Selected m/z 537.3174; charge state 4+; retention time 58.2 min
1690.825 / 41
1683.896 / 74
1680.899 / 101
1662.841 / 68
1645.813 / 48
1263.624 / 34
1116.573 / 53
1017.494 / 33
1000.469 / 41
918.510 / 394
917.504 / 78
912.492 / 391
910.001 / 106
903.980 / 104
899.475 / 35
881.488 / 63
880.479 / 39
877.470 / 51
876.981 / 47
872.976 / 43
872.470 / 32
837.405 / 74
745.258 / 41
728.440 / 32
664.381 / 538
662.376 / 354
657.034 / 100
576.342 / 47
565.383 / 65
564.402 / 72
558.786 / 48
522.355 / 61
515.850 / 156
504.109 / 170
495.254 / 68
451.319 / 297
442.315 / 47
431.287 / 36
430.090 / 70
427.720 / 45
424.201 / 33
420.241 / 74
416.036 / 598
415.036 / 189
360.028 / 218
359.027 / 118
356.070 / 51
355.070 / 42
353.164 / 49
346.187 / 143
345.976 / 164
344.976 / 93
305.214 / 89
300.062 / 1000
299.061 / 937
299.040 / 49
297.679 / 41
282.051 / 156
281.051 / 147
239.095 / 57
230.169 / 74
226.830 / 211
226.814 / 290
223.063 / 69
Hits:
1. (tmtpro)-DRDYYVFK(tmtpro)K(tmtpro)	very likely
Molecular formula: C82[13C]21H159N17[15N]6O25
Monoisotopic mass: 2145.2404 Da
Error: +0.0 ppm
Share of listed intensity explained: 14%
Protein match: site-specific DNA-methyltransferase (adenine-specific) (hsdM, Q6MH61)
Residues: 519-527
Measured neutral mass: 2145.240 Da
Peak annotations: 305.214 [whole tag] | 346.187 [b3^2] | 420.241 [b1] | 427.720 [b4^2] | 442.315 [y2^2] | 451.319 [y1] | 515.850 [y3^2] | 558.786 [b6^2] | 565.383 [y4^2] | 576.342 [b2] | 728.440 [y6^2] | 837.405 [b4-17] | 1000.469 [b5-17] | 1017.494 [b5] | 1116.573 [b6] | 1263.624 [b7]

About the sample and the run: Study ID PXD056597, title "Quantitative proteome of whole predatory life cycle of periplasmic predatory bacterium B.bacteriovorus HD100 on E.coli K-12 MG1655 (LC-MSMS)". Sample: Bdellovibrio bacteriovorus HD100. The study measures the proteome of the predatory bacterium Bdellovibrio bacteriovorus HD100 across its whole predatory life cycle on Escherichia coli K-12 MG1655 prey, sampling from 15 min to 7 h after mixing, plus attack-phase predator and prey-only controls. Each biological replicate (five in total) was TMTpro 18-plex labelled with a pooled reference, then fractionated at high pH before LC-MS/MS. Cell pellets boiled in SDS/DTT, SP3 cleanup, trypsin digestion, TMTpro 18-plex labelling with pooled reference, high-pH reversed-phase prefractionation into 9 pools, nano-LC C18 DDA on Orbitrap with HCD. Experimental condition: strain: HD100 and K-12 MG1655; material: cell pellet; genotype: wild type; medium: Ca/HEPES buffer. Peptides were produced with trypsin as the protease. Tandem mass spectra were obtained on Orbitrap Fusion Lumos.